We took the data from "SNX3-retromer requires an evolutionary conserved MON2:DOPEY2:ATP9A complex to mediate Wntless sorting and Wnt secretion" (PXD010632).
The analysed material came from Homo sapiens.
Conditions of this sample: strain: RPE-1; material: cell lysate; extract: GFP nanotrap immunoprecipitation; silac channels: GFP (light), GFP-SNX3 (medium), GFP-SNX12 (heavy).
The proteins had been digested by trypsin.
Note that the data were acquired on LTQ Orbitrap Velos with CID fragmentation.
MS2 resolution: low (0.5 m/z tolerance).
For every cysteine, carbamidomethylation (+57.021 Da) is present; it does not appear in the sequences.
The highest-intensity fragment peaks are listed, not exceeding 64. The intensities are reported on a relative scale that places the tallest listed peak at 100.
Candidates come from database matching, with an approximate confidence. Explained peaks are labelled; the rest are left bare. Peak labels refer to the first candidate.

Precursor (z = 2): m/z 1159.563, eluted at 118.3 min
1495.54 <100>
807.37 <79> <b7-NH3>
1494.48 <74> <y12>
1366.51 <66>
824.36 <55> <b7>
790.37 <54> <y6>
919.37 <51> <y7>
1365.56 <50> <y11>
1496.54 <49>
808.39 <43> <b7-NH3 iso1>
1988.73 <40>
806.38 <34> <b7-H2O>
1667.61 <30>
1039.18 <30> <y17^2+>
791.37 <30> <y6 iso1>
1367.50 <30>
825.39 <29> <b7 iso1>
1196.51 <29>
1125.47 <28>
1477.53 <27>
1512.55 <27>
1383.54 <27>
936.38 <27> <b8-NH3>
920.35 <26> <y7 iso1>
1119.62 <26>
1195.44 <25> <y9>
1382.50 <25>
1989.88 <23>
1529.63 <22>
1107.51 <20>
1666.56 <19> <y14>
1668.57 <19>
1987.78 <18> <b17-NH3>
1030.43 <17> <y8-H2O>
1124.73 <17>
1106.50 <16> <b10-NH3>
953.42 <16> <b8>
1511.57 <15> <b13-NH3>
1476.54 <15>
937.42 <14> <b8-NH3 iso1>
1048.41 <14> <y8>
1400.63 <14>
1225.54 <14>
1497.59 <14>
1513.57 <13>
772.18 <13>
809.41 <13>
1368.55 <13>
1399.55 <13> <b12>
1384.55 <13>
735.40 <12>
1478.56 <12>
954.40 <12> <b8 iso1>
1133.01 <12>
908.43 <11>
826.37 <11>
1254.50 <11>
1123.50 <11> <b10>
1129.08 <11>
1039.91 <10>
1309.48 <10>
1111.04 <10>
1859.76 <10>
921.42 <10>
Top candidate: QLPFR[Label:13C(6)15N(4)]GDEGIFEESFIEER[Label:13C(6)15N(4)]
Certainty: secure
Not ruled out: none close
Modifications: a heavy SILAC label on R5 and a heavy SILAC label on R19
Theoretical neutral mass: 2317.1130 Da
Matched intensity: 47%
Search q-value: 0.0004
Protein match: Sorting nexin-12 (SNX12, Q9UMY4)
Protein's organism: Homo sapiens
Observed mass: 2317.111 Da
Stretches of unproven order: Q1-L2, P3-R5, G6-D7, G9-I10, S14-R19